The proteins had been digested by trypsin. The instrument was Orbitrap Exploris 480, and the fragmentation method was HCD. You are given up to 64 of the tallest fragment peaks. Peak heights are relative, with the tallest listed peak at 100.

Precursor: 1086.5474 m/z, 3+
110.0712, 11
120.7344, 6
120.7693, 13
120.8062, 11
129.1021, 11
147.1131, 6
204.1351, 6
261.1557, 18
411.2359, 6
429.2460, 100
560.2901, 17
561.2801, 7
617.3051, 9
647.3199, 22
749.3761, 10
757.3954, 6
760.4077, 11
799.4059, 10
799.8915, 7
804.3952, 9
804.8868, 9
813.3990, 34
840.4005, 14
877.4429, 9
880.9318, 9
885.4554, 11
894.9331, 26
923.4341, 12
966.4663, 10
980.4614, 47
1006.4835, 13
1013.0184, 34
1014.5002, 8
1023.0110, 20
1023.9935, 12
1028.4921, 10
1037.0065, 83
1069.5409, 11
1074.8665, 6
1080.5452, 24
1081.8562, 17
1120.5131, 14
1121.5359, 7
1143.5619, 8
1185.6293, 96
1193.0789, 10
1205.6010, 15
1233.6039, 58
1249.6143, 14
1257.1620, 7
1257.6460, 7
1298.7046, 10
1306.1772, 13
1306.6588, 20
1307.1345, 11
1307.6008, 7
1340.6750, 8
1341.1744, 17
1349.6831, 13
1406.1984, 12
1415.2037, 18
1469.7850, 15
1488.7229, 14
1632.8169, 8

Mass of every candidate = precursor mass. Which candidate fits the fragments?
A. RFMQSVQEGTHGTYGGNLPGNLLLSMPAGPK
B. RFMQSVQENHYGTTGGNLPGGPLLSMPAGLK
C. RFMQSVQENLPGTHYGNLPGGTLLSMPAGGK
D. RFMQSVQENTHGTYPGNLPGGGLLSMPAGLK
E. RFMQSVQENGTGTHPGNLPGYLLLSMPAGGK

C

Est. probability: 0.99
Explained peaks: 110.07 = imm. H, 129.10 = y1-H2O, 147.11 = y1, 204.14 = y2, 261.16 = y3, 429.25 = y5, 560.29 = y6, 617.31 = b10^2+, 647.32 = y7, 749.38 = b6, 760.41 = y8, 804.40 = b14-H2O^2+, 804.89 = b14-NH3^2+, 813.40 = b14^2+, 877.44 = b7, 885.46 = y18^2+, 894.93 = b15^2+, 923.43 = b16^2+, 980.46 = b17^2+, 1006.48 = b8, 1013.02 = y21^2+, 1028.49 = b18-NH3^2+, 1037.01 = b18^2+, 1069.54 = y22^2+, 1080.55 = parent-H2O^3+, 1120.51 = b9, 1185.63 = y13, 1193.08 = b22^2+, 1233.60 = b10, 1249.61 = b23^2+, 1298.70 = y14, 1306.18 = b24^2+, 1340.68 = b25-H2O^2+, 1341.17 = b25-NH3^2+, 1349.68 = b25^2+, 1406.20 = b26-H2O^2+, 1415.20 = b26^2+, 1469.79 = y16, 1488.72 = b13, 1632.82 = y17